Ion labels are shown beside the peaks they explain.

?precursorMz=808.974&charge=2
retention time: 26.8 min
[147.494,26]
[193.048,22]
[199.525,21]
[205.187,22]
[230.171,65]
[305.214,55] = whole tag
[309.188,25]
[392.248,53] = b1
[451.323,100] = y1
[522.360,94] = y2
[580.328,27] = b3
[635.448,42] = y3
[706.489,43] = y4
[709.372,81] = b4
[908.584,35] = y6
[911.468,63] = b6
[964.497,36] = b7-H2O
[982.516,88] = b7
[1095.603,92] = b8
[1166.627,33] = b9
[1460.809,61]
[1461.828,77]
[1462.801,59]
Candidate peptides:
1) (+304.21)-STSETTALAK(+304.21) (prob. 99%)
Modified residues: a TMTpro tag on the N-terminus and a TMTpro tag on K10
Chemical formula: C57[13C]14H123N13[15N]4O24
Theoretical neutral mass: 1615.9278 Da
Share of listed intensity explained: 69%
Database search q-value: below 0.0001

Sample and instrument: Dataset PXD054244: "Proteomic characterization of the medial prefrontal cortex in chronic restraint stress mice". Biological source: Mus musculus. The sample: material: medial prefrontal cortex. Digestion protease: trypsin. What were the spectra measured on? Orbitrap Fusion Lumos.